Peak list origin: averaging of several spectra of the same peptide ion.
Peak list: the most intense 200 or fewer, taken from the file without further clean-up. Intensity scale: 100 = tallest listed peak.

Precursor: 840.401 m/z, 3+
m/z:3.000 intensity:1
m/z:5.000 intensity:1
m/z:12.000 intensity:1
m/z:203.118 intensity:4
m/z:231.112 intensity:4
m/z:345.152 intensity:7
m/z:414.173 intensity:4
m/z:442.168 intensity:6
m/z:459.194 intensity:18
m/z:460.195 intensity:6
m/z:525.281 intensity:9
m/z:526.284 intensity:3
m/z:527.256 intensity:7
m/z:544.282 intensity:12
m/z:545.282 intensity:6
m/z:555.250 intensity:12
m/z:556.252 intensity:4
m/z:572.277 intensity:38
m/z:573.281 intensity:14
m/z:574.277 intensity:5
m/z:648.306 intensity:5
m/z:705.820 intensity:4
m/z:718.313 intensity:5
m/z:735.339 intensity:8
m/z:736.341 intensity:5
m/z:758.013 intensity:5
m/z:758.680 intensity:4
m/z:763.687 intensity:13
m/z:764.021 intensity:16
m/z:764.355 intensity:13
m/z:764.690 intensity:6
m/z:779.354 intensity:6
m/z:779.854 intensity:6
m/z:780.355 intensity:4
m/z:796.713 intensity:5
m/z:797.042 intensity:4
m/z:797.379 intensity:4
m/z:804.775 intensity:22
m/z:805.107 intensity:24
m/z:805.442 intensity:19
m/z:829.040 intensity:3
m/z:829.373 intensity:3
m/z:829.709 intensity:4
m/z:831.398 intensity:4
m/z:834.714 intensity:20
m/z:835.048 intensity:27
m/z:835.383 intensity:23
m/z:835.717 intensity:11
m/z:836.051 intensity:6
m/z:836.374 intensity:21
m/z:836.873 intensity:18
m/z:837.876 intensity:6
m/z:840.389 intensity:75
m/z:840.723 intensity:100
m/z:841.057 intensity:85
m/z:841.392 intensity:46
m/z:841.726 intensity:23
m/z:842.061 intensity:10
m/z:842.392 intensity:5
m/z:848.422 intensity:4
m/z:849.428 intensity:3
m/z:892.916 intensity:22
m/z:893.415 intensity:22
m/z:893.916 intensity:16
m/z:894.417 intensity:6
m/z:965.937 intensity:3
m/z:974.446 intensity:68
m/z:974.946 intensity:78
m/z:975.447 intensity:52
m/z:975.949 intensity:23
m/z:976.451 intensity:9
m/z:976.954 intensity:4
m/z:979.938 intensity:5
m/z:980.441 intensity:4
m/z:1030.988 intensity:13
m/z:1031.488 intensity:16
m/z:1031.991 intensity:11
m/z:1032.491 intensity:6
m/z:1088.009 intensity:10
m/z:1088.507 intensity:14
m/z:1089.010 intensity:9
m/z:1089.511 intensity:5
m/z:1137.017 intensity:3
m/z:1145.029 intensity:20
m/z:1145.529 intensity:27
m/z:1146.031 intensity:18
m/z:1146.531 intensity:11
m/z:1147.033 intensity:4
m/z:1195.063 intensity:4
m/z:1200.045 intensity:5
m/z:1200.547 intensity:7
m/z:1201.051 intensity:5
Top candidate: MVNNIYLNFDAFHGDKDHGGVR (0.90)
Formula: C111H163N33O33S | Calculated monoisotopic mass: 2518.1812 Da
Fragment ions: 525.281: y5, 648.306: y12^2, 705.820: y13^2, 779.354: y14^2, 836.374: y15^2, 892.916: y16^2, 974.446: y17^2, 1030.988: y18^2, 1088.009: y19^2, 1145.029: y20^2, 763.687: y20^3, 796.713: y21^3, 231.112: b2, 345.152: b3, 459.194: b4, 572.277: b5, 735.339: b6, 848.422: b7, 965.937: y17-NH3^2, 442.168: b4-NH3, 555.250: b5-NH3, 718.313: b6-NH3, 831.398: b7-NH3, 203.118: a2, 544.282: a5, 834.714: parent-NH3^3, 840.389: parent^3, 460.195: b4+i, 526.284: y5+i, 545.282: a5+i, 556.252: b5-NH3+i, 573.281: b5+i, 574.277: b5+2i, 736.341: b6+i, 764.021: y20^3+i, 764.355: y20^3+2i, 764.690: y20^3+3i, 779.854: y14^2+i, 780.355: y14^2+2i, 797.042: y21^3+i, 797.379: y21^3+2i, 835.048: parent-NH3^3+i, 835.383: parent-NH3^3+2i, 835.717: parent-NH3^3+3i, 836.873: y15^2+i, 840.723: parent^3+i, 841.057: parent^3+2i, 841.392: parent^3+3i, 849.428: b7+i, 893.415: y16^2+i, 893.916: y16^2+2i, 894.417: y16^2+3i, 974.946: y17^2+i, 975.447: y17^2+2i, 975.949: y17^2+3i, 1031.488: y18^2+i, 1031.991: y18^2+2i, 1032.491: y18^2+3i, 1088.507: y19^2+i, 1089.010: y19^2+2i, 1089.511: y19^2+3i, 1145.529: y20^2+i, 1146.031: y20^2+2i, 1146.531: y20^2+3i

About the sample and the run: The biological source of the sample is Zea mays. Fragmentation type: CID.